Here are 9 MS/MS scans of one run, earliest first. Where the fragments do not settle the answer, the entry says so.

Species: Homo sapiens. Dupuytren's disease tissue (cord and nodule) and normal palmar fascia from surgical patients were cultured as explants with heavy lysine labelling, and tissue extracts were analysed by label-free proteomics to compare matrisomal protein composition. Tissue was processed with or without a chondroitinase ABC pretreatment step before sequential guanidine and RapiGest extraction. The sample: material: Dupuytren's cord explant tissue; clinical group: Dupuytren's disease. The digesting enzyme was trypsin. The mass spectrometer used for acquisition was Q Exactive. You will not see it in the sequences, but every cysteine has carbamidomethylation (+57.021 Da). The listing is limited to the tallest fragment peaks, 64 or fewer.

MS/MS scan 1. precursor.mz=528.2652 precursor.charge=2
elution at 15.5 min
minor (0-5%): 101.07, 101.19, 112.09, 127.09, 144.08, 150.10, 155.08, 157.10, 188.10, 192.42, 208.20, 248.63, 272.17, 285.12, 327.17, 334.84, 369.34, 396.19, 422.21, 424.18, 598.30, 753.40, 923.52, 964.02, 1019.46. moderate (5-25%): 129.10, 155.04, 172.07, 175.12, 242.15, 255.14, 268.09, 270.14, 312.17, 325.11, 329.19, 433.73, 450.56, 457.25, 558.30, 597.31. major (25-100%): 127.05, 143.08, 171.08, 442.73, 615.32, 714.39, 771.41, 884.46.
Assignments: y1 +R 175.12, y2 +P 272.17, y3 +G 329.19, y4 +Q 457.25, y5 +T 558.30, y6 +G 615.32, y7 +V 714.39, y8 +G 771.41, y9 +P[+15.9949] 884.46, y9++ 442.73, b2 +GN 172.07, b3 +P[+15.9949] 285.12, y2-NH3 255.14, y3-NH3 312.17, y6-H2O 597.31, y6-NH3 598.30, y8-H2O 753.40, y9-H2O++ 433.73, b2-NH3 155.04, b3-NH3 268.09, b4-NH3 325.11, b5-NH3 424.18, a2 144.08, int(GP-CO) 127.09, int(GV-CO) 129.10, int(P[+15.9949]G-CO) 143.08, int(GP) 155.08, int(GV) 157.10, int(P[+15.9949]G) 171.08, int(P[+15.9949]GV) 270.14, int(P[+15.9949]GVG) 327.17, imm. Q 101.07, imm. R-NH3 112.09
Sequences that fit:
- GNP[+15.9949]GVGTQGPR (confidence 90%)

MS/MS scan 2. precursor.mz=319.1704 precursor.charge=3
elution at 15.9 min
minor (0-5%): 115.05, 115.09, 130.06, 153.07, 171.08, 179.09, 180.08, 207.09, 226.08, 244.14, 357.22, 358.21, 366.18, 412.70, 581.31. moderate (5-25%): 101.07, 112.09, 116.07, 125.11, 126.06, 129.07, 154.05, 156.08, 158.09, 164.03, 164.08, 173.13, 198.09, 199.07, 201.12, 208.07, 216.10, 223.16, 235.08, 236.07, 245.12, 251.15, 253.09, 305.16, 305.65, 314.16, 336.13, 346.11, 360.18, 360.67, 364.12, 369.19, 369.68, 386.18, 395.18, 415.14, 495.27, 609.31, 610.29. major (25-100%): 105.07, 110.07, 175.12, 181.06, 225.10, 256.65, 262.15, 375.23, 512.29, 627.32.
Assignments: y1 +R 175.12, y2 +S 262.15, y3 +I 375.23, y4 +H 512.29, y4++ 256.65, y5 +N[+0.9840] 627.32, y5++ 314.16, b2 +LS 201.12, y1-NH3 158.09, y2-H2O 244.14, y2-NH3 245.12, y3-H2O 357.22, y3-NH3 358.21, y4-NH3 495.27, y5-H2O 609.31, y5-NH3 610.29, y5-H2O++ 305.16, y5-NH3++ 305.65, y6-H2O++ 369.19, y6-NH3++ 369.68, y7-H2O++ 412.70, a2 173.13, int(SQ-H2O) 198.09, int(SQ) 216.10, int(HI-CO) 223.16, int(N[+0.9840]H-CO) 225.10, int(HI) 251.15, int(N[+0.9840]H) 253.09, int(N[+0.9840]HI) 366.18, imm. Q 101.07, imm. H 110.07, imm. R-NH3 112.09
Sequences that fit:
- LSQN[+0.9840]HISR (confidence 99%)

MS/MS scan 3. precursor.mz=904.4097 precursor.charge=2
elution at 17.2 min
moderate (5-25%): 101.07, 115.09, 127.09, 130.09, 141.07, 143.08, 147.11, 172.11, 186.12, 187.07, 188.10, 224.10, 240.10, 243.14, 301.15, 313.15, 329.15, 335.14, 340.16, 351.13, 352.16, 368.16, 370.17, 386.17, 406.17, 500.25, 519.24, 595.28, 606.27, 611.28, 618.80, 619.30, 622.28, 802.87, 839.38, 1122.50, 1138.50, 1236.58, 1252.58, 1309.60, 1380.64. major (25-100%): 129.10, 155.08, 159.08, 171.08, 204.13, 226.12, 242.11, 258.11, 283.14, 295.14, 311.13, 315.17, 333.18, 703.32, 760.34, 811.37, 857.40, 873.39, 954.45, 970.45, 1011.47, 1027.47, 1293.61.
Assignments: y1 +K 147.11, y2 +G 204.13, y3 +E 333.18, y5 +GE 519.24, y6 +S 606.27, y7 +P 703.32, y8 +G 760.34, y9 +P 857.40, y10 +P 954.45, y11 +G 1011.47, y13 +PQ 1236.58, y13++ 618.80, y14 +G 1293.61, y18++ 811.37, b2 +GE 187.07, y1-H2O 129.10, y1-NH3 130.09, y2-H2O 186.12, y3-H2O 315.17, y9-H2O 839.38, y12-NH3 1122.50, y18-NH3++ 802.87, a2 159.08, int(GP-CO) 127.09, int(P[+15.9949]G-CO) 143.08, int(GP) 155.08, int(P[+15.9949]G) 171.08, int(GPS-H2O) 224.10, int(PQ) 226.12, int(P[+15.9949]GS-H2O) 240.10, int(GPS) 242.11, int(P[+15.9949]GS) 258.11, int(GPQ) 283.14, int(SAGP) 313.15, int(P[+15.9949]GSA) 329.15, int(GPQG) 340.16, int(P[+15.9949]GSAG) 386.17, imm. Q 101.07, y13++ 13C 619.30
Sequences that fit:
- GEP[+15.9949]GSAGPQGPPGPSGEEGK (confidence 50%)
- GEPGSAGPQGPP[+15.9949]GPSGEEGK (confidence 15%)

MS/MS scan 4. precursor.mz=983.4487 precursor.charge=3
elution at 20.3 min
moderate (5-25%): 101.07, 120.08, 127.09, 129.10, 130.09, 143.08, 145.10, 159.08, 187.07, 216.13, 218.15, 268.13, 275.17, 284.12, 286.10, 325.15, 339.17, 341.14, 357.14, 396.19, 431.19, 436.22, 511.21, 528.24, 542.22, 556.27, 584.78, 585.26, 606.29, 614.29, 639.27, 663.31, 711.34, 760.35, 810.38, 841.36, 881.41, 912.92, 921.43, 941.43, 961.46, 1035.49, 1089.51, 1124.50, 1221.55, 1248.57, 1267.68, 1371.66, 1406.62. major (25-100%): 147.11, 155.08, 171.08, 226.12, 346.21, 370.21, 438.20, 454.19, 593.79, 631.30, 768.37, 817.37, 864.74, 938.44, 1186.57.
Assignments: y1 +K 147.11, y2 +A 218.15, y3 +G 275.17, y4 +A 346.21, y7 +P[+15.9949]GD 631.30, y8 +E 760.35, y9 +G 817.37, y13 1186.57, y13++ 593.79, y15 +GQ 1371.66, y20++ 912.92, y21++ +G 941.43, y31+++ 921.43, b2 +GE 187.07, b4 +P[+15.9949]G 357.14, b5 +P 454.19, b13 1124.50, b14 +P 1221.55, y1-H2O 129.10, y1-NH3 130.09, y13-H2O++ 584.78, a2 159.08, int(GP-CO) 127.09, int(P[+15.9949]G-CO) 143.08, int(GP) 155.08, int(P[+15.9949]G) 171.08, int(GPA) 226.12, int(P[+15.9949]GP) 268.13, int(P[+15.9949]GD) 286.10, int(GPP[+15.9949]G) 325.15, int(P[+15.9949]GPA) 339.17, int(P[+15.9949]GAK) 370.21, int(P[+15.9949]GPAG) 396.19, int(PP[+15.9949]GPA) 436.22, int(P[+15.9949]GPP[+15.9949]G) 438.20, int(PP[+15.9949]GADG) 511.21, int(P[+15.9949]GADGQ) 542.22, int(P[+15.9949]GAKGE) 556.27, imm. Q 101.07, imm. F 120.08
Sequences that fit:
- GEP[+15.9949]GPP[+15.9949]GPAGFAGPP[+15.9949]GADGQP[+15.9949]GAKGEP[+15.9949]GDAGAK (confidence 30%)
- GEPGPP[+15.9949]GP[+15.9949]AGFAGPP[+15.9949]GADGQP[+15.9949]GAKGEP[+15.9949]GDAGAK (confidence 20%)
- GEPGP[+15.9949]P[+15.9949]GPAGFAGPP[+15.9949]GADGQP[+15.9949]GAKGEP[+15.9949]GDAGAK (confidence 15%)

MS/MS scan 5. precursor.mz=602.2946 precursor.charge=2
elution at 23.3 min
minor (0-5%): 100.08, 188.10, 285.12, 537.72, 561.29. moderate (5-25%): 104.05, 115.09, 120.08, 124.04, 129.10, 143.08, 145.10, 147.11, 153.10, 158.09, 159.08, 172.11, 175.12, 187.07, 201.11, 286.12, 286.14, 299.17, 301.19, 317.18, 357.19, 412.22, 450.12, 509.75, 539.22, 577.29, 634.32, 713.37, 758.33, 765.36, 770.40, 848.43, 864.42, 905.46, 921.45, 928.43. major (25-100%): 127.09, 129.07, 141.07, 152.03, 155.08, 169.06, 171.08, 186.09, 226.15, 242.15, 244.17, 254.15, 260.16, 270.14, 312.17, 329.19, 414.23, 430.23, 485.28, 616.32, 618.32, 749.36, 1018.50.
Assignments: y1 +K 147.11, y2 +P 244.17, y3 +G 301.19, y4 +P[+15.9949] 414.23, y6 +GF 618.32, y7 +M 749.36, y8 +V 848.43, y9 +G 905.46, y10 +P[+15.9949] 1018.50, y10++ 509.75, b2 +GQ 186.09, y1-H2O 129.10, y2-H2O 226.15, b2-NH3 169.06, a2 158.09, int(P[+15.9949]GV) 270.14, imm. M 104.05, imm. F 120.08
Sequences that fit:
- GQP[+15.9949]GVMGFP[+15.9949]GPK (confidence 50%)
- GQPGVMGFP[+15.9949]GP[+15.9949]K (confidence 20%)

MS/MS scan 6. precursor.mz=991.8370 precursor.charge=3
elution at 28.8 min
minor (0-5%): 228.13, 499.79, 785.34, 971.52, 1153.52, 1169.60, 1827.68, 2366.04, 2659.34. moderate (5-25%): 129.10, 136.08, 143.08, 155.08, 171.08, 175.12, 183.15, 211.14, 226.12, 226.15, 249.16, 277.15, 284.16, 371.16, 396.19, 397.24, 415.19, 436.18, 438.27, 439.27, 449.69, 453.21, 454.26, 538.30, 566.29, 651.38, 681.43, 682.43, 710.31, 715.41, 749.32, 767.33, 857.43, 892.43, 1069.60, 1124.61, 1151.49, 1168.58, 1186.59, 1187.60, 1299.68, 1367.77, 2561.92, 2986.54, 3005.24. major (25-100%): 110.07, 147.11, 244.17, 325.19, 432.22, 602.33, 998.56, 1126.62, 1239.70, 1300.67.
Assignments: y1 +R 175.12, y4 +P[+15.9949]GS 432.22, y6 +GL 602.33, y7 +L 715.41, y10 +P[+15.9949]GI 998.56, y10++ 499.79, y11 +A 1069.60, y12 +G 1126.62, y13 +L 1239.70, b2 +GP 155.08, b10 785.34, y4-NH3 415.19, b9-H2O 710.31, b10-H2O 767.33, b14-H2O 1151.49, int(P[+15.9949]GI) 284.16, int(PSGE) 371.16, int(P[+15.9949]GPQ) 396.19, int(P[+15.9949]GIL) 397.24, int(P[+15.9949]GPQG) 453.21, int(P[+15.9949]GILG) 454.26, int(P[+15.9949]GPQGL) 566.29
Sequences that fit:
- GPSGEAGTAGP[+15.9949]P[+15.9949]GTP[+15.9949]GPQGLLGAP[+15.9949]GILGLP[+15.9949]GSR (confidence 20%)
- GPSGEAGTAGPP[+15.9949]GTP[+15.9949]GP[+15.9949]QGLLGAP[+15.9949]GILGLP[+15.9949]GSR (confidence 20%)

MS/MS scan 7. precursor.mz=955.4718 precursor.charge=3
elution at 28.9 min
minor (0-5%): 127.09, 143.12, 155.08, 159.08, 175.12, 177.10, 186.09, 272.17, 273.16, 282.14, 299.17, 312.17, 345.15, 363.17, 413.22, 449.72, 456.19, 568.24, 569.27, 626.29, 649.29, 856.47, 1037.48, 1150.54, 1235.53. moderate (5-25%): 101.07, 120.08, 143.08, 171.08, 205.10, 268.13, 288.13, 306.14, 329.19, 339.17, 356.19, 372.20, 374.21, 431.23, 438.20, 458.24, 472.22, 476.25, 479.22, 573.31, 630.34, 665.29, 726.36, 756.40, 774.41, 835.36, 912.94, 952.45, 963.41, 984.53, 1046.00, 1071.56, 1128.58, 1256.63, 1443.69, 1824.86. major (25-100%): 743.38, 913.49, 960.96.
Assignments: y1 +R 175.12, y2 +P 272.17, y3 +G 329.19, y5 +PF 573.31, y6 +G 630.34, y7 +P[+15.9949] 743.38, y7++ 372.20, y8 +I 856.47, y9 +G 913.49, y10 +A 984.53, y11 +S 1071.56, y12 +G 1128.58, y13 +Q 1256.63, y20++ 960.96, y22++ +P[+15.9949]G 1046.00, b2 +GF 205.10, b3 +T 306.14, b4 +G 363.17, b5 +L 476.25, b8 +QGL 774.41, y3-NH3 312.17, y7-NH3 726.36, y20-NH3++ 952.45, y22-NH3++ 1037.48, b3-H2O 288.13, b4-H2O 345.15, b5-H2O 458.24, b8-H2O 756.40, a2 177.10, int(GP-CO) 127.09, int(P[+15.9949]G-CO) 143.08, int(GP) 155.08, int(TG) 159.08, int(P[+15.9949]G) 171.08, int(QG) 186.09, int(P[+15.9949]GP) 268.13, int(GLQ) 299.17, int(GLQG) 356.19, int(P[+15.9949]GPP[+15.9949]G) 438.20, int(P[+15.9949]GPFG) 472.22, int(PP[+15.9949]GPN) 479.22, int(P[+15.9949]GPNGE) 568.24, int(P[+15.9949]GPFGP) 569.27, imm. Q 101.07, imm. F 120.08
Sequences that fit:
- GFTGLQGLP[+15.9949]GPP[+15.9949]GPNGEQGSAGIP[+15.9949]GPFGPR (confidence 65%)

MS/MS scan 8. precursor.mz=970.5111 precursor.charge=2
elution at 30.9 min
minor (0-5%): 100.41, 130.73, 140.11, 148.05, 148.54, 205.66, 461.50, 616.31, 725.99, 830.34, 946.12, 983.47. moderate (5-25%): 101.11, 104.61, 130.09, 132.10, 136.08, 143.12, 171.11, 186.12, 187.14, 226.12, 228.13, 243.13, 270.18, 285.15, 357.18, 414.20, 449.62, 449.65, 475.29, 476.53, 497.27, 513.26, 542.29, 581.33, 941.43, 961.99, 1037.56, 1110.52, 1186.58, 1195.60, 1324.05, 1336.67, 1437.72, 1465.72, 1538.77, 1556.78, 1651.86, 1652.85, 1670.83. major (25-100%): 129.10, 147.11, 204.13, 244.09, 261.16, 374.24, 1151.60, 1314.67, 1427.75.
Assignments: nothing assigned
Sequences that fit: none found

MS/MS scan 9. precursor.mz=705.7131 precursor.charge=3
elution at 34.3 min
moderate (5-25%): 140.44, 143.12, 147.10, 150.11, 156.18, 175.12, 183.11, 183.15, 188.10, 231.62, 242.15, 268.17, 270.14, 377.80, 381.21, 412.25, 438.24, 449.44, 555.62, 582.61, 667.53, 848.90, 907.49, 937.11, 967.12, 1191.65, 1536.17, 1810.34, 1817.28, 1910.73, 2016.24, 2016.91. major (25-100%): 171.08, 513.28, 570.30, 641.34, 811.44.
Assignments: y1 +R 175.12, y5 513.28, y6 +G 570.30, y7 +A 641.34, y9 +GI 811.44, y13 1191.65, a2 143.12, int(P[+15.9949]G) 171.08, int(GIA) 242.15, int(GPL) 268.17, int(P[+15.9949]GV) 270.14, int(P[+15.9949]GPL) 381.21, int(P[+15.9949]GPLG) 438.24
Sequences that fit:
- GLP[+15.9949]GVAGAVGEP[+15.9949]GPLGIAGPP[+15.9949]GAR (confidence 35%)